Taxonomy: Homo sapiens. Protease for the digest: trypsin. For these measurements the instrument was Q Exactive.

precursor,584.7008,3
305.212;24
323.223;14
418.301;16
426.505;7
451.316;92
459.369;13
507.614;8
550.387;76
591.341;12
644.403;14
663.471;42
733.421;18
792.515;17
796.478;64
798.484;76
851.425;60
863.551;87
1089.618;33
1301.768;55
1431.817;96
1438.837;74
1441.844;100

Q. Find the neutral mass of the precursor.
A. 1751.081 Da, where the mass equals 3 times (m/z − 1.00728).

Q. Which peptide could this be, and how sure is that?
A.
* [+304.2071]-ISRLDAELVK[+304.2071] [99%]

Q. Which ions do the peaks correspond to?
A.
305.212 → cleaved tag
418.301 → b1+
451.316 → y1+
550.387 → y2+
644.403 → b3-NH3+
663.471 → y3+
792.515 → y4+
863.551 → y5+
1089.618 → b7+
1301.768 → b9+

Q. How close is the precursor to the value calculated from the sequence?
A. A theoretical m/z of 584.7007 puts the error at +0.2 ppm.